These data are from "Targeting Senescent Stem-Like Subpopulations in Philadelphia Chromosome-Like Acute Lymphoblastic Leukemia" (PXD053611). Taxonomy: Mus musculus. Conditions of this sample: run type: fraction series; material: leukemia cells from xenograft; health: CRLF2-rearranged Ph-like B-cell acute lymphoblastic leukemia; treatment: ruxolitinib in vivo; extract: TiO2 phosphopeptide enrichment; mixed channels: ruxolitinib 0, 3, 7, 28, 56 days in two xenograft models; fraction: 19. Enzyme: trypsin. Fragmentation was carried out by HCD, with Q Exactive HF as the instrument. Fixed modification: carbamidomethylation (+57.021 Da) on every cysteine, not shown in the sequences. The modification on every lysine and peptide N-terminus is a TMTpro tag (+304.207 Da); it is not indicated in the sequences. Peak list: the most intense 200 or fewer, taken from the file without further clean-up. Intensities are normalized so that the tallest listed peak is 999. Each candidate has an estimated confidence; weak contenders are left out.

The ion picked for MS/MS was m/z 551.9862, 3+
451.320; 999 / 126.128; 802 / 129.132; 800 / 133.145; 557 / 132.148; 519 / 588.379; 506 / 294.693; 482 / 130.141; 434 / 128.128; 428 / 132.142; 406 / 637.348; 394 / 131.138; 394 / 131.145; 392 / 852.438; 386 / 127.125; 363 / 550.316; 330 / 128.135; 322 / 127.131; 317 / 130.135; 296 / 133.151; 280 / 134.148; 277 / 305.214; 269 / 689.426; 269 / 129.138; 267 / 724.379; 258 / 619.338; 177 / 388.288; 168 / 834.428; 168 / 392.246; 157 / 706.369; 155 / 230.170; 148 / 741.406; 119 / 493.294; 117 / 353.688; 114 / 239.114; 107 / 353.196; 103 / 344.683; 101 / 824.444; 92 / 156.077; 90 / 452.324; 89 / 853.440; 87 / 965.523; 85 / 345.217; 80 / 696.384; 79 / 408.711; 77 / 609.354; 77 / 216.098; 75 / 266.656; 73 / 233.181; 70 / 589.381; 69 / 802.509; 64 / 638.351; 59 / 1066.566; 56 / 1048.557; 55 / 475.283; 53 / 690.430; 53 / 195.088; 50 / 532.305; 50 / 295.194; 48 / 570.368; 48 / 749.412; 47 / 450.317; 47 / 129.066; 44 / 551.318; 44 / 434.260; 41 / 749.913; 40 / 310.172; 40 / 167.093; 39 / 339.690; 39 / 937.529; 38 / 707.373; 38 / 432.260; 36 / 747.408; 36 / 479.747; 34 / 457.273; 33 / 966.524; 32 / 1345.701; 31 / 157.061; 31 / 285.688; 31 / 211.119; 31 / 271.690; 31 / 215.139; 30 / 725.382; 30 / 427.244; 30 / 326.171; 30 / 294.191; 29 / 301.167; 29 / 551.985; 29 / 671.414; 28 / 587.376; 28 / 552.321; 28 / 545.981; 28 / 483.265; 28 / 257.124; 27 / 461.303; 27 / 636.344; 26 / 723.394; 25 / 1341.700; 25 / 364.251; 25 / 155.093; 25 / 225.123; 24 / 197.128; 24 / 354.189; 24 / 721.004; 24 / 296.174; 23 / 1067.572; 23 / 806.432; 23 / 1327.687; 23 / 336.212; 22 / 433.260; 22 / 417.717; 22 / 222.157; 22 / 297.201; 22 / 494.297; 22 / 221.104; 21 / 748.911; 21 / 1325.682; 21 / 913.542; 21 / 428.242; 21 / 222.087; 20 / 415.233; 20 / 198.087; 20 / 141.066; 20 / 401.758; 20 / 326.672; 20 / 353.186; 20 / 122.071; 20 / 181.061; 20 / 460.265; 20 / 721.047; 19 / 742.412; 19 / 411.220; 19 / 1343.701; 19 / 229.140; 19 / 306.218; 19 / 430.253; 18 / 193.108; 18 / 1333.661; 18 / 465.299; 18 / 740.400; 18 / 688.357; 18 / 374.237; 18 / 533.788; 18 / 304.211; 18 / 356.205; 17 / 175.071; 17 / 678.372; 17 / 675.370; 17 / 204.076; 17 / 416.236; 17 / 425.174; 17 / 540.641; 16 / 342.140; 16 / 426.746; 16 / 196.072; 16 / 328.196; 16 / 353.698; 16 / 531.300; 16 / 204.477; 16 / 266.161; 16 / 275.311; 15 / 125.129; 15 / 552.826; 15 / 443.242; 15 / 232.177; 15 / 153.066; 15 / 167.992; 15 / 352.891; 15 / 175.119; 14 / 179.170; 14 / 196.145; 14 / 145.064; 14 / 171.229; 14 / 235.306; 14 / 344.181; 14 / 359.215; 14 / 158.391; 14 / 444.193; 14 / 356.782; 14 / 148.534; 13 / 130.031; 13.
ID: STGSSQLTHK (99%)
Mods: only the fixed ones
Theoretical neutral mass: 1652.9343 Da
Error: +1.5 ppm
Intensity explained: 81%
Cleavages seen: 9 of 9
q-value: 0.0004
Measured neutral mass: 1652.937 Da
Fragment matches: 451.320 [y1+]; 588.379 [y2+]; 294.693 [y2++]; 689.426 [y3+]; 345.217 [y3++]; 802.509 [y4+]; 401.758 [y4++]; 392.246 [b1+]; 493.294 [b2+]; 550.316 [b3+]; 637.348 [b4+]; 724.379 [b5+]; 852.438 [b6+]; 965.523 [b7+]; 1066.566 [b8+]; 570.368 [y2-H2O+]; 671.414 [y3-H2O+]; 336.212 [y3-H2O++]; 913.542 [y5-NH3+]; 457.273 [y5-NH3++]; 475.283 [b2-H2O+]; 532.305 [b3-H2O+]; 619.338 [b4-H2O+]; 706.369 [b5-H2O+]; 834.428 [b6-H2O+]; 1048.557 [b8-H2O+]; 364.251 [a1+]; 465.299 [a2+]; 609.354 [a4+]; 696.384 [a5+]; 824.444 [a6+]; 937.529 [a7+]; 545.981 [p-H2O+++]; 551.985 [p+++]; 157.061 [SS-H2O internal]; 175.071 [SS internal]; 197.128 [LT-H2O internal]; 198.087 [SQ-H2O internal]; 211.119 [TH-CO internal]; 215.139 [LT internal]; 216.098 [SQ internal]; 221.104 [TH-H2O internal]; 239.114 [TH internal]; 305.214 [intact tag]; 126.128 [tag reporter]; 127.125 [tag reporter]; 127.131 [tag reporter]; 128.128 [tag reporter]; 128.135 [tag reporter]; 129.132 [tag reporter]; 129.138 [tag reporter]; 130.135 [tag reporter]; 130.141 [tag reporter]; 131.138 [tag reporter]; 131.145 [tag reporter]; 132.142 [tag reporter]; 132.148 [tag reporter]; 133.145 [tag reporter]; 133.151 [tag reporter]; 134.148 [tag reporter]; 295.194 [y2++ M+1]; 306.218 [intact tag M+1]; 452.324 [y1+ M+1]; 494.297 [b2+ M+1]; 551.318 [b3+ M+1]; 552.321 [p+++ M+1]; 589.381 [y2+ M+1]; 638.351 [b4+ M+1]; 690.430 [y3+ M+1]; 707.373 [b5-H2O+ M+1]; 725.382 [b5+ M+1]; 853.440 [b6+ M+1]; 966.524 [b7+ M+1]; 1067.572 [b8+ M+1]